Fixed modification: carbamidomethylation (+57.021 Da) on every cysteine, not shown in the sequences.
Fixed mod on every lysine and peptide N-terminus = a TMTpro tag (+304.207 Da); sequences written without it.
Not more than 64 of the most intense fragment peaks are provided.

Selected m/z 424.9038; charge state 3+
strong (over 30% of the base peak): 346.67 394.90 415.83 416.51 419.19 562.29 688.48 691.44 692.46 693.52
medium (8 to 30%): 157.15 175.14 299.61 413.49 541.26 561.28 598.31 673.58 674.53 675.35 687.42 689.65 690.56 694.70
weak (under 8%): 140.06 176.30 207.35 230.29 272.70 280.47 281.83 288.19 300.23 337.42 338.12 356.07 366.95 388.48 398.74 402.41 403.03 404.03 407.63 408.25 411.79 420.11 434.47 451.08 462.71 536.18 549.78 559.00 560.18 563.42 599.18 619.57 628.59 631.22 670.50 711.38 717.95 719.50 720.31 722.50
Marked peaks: 175.14 = y1 +R; 541.26 = y4 +QTH; 598.31 = y5 +G; 299.61 = y5 2+; 711.38 = y6 +I; 562.29 = b2 +EQ; 549.78 = b7 2+; 157.15 = y1-H2O; 419.19 = precursor-H2O 3+; 563.42 = b2 13C; 599.18 = y5 13C
Leading candidate: EQIGQTHR
Confidence in the match: 0.99
PTMs: only the fixed ones
Chemical formula: C47[13C]7H90N16[15N]2O17
Theoretical neutral mass: 1271.6907 Da
Intensity explained: 21%
Backbone bonds with an ion: 4 of 7
Source protein: Mediator of RNA polymerase II transcription subunit 25 (MED25, Q71SY5)
Organism: Homo sapiens
Measured neutral mass: 1271.690 Da
Order taken from the database: E1-Q2, Q5-H7

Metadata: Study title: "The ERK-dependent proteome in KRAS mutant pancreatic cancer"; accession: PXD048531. The sample was prepared from Homo sapiens. The study maps ERK-dependent protein and phosphosite changes in KRAS mutant pancreatic cancer cell lines treated with the selective ERK1/2 inhibitor SCH772984 or DMSO for 1 and 24 h. Each cell line forms one TMTpro 16-plex set (quadruplicates per condition and time), fractionated by high-pH reversed phase and analysed for global proteome and Fe-NTA/TiO2-enriched phosphoproteome. Conditions of this sample: material: cultured cells; health: pancreatic ductal adenocarcinoma (KRAS mutant); extract: total peptides (global proteome); multiplexed conditions: SCH772984 1 uM vs vehicle (DMSO), 1 h and 24 h; fraction: 8. The proteins underwent trypsin digestion. Fragment spectra were generated by CID and measured on Orbitrap Fusion Lumos. Low-resolution MS/MS; allow 0.5 m/z on fragment masses.